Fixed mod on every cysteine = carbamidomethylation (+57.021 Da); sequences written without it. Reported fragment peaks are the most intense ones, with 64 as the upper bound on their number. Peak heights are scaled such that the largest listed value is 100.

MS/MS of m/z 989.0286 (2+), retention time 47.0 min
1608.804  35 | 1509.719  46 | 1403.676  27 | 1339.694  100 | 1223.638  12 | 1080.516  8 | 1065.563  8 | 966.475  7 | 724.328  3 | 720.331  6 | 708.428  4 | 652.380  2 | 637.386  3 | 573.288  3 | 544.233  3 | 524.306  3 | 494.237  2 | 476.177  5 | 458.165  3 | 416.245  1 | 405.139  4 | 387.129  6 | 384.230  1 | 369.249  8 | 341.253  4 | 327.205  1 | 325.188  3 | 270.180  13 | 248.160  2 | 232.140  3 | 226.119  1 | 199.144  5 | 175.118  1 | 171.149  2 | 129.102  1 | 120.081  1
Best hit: VVAVVGGGDSAVEEALYLTK
Probability correct: 99%
Modifications: none | Elemental formula: C88H145N21O30 | Precursor mass error: -2.0 ppm | Share of listed intensity explained: 27% | Bond coverage: 8 of 19 | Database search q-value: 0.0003 | From protein: FAD/NAD(P)-binding domain-containing protein (PPAR00522_LOCUS20243, A0A7S0YP33) | Position in protein: 249-268 | Neutral mass: 1976.043 Da
Labelled peaks: 248.160 [y2]; 524.306 [y4]; 637.386 [y5]; 708.428 [y6]; 1223.638 [y11]; 1608.804 [y16]; 199.144 [b2]; 270.180 [b3]; 369.249 [b4]; 129.102 [y1-H2O]; 171.149 [a2]; 341.253 [a4]

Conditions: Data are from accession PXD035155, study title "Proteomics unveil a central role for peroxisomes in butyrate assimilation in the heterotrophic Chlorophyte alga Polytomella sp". The sample is from Polytomella sp. SAG 198.80. Recorded for this sample: strain: SAG 198.80; material: cells; medium: HBP medium with butyrate (1 gC/L); time: exponential growth phase. Digested with trypsin. Analysis was carried out on Q Exactive HF.